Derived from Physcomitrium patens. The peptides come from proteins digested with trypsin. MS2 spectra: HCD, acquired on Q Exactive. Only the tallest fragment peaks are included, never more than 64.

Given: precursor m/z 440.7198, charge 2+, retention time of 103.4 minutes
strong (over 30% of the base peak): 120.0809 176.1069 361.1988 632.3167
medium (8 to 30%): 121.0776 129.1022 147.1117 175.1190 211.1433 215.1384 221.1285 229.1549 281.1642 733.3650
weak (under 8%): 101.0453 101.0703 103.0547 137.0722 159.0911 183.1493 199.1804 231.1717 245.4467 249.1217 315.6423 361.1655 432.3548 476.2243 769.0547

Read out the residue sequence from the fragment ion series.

In neutral form, the 2+ precursor at m/z 440.7198 has a mass of 879.425 Da.

For the y series, read from the C-terminus and start from water plus a proton (19.018):
y1 175.1190: +156.1012 = R
y2 361.1988: +186.0798 = W
y3 476.2243: +115.0255 = D
y ion 632.3167: +156.0924 = a gap that fits R, or G + V (order open)
y ion 733.3650: +101.0483 = T
Delta (MH+ - last y): 147.07 = F

Result: FT<156.0924>DWR, incomplete where a mass is shown.

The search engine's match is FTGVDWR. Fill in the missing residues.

- GV: calculated 156.090, observed 156.0924
Total: 879.424 Da calculated, 879.425 Da from the precursor.

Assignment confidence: 99%
Fragment ions: {"F immonium": 120.0809, "W immonium": 159.0911, "y1": 175.1190, "a2": 221.1285, "b2": 249.1217, "y2": 361.1988, "y3": 476.2243, "y5": 632.3167, "y6": 733.3650}